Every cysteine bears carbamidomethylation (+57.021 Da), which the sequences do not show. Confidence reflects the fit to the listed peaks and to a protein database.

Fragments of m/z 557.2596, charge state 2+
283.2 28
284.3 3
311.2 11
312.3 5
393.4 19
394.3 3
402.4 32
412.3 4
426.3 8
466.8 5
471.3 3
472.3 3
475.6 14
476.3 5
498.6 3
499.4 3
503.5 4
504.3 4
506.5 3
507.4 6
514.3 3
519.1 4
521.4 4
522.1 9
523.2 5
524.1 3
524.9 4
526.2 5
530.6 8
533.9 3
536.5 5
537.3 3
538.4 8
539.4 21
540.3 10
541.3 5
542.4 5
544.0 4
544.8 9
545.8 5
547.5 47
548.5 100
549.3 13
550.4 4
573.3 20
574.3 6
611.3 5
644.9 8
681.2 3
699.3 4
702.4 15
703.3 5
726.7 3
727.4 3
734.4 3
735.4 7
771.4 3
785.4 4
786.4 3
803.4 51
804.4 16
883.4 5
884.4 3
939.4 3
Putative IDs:
* YFTEFNHR (confidence 0.99)
Formula: C52H68N14O14
Theoretical neutral mass: 1112.5039 Da
Error: +0.6 ppm
Intensity explained: 53%
Backbone bonds with an ion: 6 of 7
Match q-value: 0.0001
Fragment matches: y3 = 426.3, y4 = 573.3, y5 = 702.4, y6 = 803.4, y6 2+ = 402.4, y7 2+ = 475.6, b2 = 311.2, b3 = 412.3, b7 = 939.4, y6-H2O 2+ = 393.4, a2 = 283.2, precursor-H2O 2+ = 548.5, y4 M+1 = 574.3, y5 M+1 = 703.3, y6 M+1 = 804.4

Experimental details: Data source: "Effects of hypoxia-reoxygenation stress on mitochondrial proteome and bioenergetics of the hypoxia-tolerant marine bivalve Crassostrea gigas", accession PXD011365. The specimen is from Magallana gigas. Experimental condition: material: gill mitochondria; extract: phosphoprotein-enriched mitochondrial proteins. Cleavage enzyme: trypsin. Fragment m/z values are accurate only to about 0.5.